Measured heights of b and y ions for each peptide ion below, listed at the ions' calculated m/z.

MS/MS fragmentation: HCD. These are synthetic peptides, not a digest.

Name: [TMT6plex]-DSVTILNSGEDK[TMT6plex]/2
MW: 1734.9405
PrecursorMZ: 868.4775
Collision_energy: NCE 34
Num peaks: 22
345.197 44 b1
376.276 100 y1
432.229 36 b2
491.303 21 y2
531.298 46 b3
620.345 4 y3
632.345 60 b4
677.367 22 y4
745.429 53 b5
764.399 31 y5
858.513 43 b6
878.442 49 y6
972.556 17 b7
991.526 57 y7
1059.588 8 b8
1104.610 20 y8
1116.610 3 b9
1205.657 31 y9
1245.652 8 b10
1304.726 8 y10
1360.679 24 b11
1391.758 16 y11

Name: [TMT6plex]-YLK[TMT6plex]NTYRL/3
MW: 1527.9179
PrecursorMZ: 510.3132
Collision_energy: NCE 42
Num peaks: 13
132.102 12 y1
288.203 8 y2
393.234 69 b1
432.291 81 b3^2
451.266 10 y3
489.313 100 b4^2
506.318 26 b2
512.311 31 y6^2
539.837 73 b5^2
552.314 13 y4
568.853 24 y7^2
621.368 50 b6^2
666.357 11 y5

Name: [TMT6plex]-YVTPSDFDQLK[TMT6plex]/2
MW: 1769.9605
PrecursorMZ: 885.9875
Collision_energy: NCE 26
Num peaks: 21
376.276 41 y1
393.234 60 b1
489.360 15 y2
492.302 70 b2
589.816 7 y8^2
593.350 100 b3
617.418 78 y3
640.340 4 y9^2
732.445 8 y4
777.434 5 b5
879.514 49 y5
892.461 48 b6
994.541 6 y6
1039.530 4 b7
1081.573 6 y7
1154.557 53 b8
1178.625 89 y8
1279.673 43 y9
1282.615 10 b9
1378.742 31 y10
1395.699 13 b10

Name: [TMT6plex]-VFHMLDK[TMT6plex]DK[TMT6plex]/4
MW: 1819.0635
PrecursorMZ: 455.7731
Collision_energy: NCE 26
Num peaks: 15
307.187 62 b3^2
329.239 5 b1
372.707 19 b4^2
376.276 7 y1
403.242 3 y6^3
424.784 17 y3^2
429.249 7 b5^2
443.930 3 b7^3
448.928 5 y7^3
476.307 39 b2
482.297 66 y4^2
486.762 6 b6^2
538.839 100 y5^2
604.360 75 y6^2
613.366 41 b3

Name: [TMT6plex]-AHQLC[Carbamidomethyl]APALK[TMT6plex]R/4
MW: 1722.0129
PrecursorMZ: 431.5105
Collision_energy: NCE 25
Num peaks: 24
175.119 5 y1
219.637 10 b2^2
271.855 2 y5^3
283.666 58 b3^2
301.207 7 b1
340.208 14 b4^2
348.878 3 y7^3
358.753 1 y4^2
386.572 2 y8^3
407.279 32 y5^2
420.223 8 b5^2
429.259 4 y9^3
438.266 45 b2
442.798 28 y6^2
455.742 4 b6^2
474.945 1 y10^3
516.974 2 b10^3
522.813 100 y7^2
539.787 2 b8^2
566.325 10 b3
579.355 54 y8^2
643.384 11 y9^2
679.409 2 b4
813.551 1 y5

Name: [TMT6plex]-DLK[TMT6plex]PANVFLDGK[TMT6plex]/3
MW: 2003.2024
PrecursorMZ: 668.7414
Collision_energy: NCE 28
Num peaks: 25
345.197 16 b1
376.276 4 y1
404.742 1 y5^2
408.273 38 b3^2
433.297 79 y2
456.800 3 b4^2
458.281 5 b2
492.318 14 b5^2
548.324 46 y3
549.340 51 b6^2
595.343 5 y9^2
598.874 100 b7^2
661.408 37 y4
672.408 83 b8^2
728.950 44 b9^2
773.971 5 y10^2
786.464 72 b10^2
808.477 32 y5
814.974 2 b11^2
815.539 4 b3
830.514 13 y11^2
907.545 5 y6
1021.588 3 y7
1189.678 9 y9
1196.740 1 b7

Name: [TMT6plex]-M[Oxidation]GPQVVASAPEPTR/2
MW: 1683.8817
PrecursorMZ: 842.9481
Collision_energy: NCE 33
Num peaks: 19
175.119 34 y1
373.219 100 y3
377.206 45 b1
434.227 15 b2
599.315 33 y5
659.338 10 b4
670.352 20 y6
757.384 20 y7
758.407 21 b5
828.421 40 y8
857.475 12 b6
927.489 37 y9
928.512 20 b7
1015.544 5 b8
1026.558 14 y10
1086.582 9 b9
1251.669 18 y12
1308.691 43 y13
1312.677 6 b11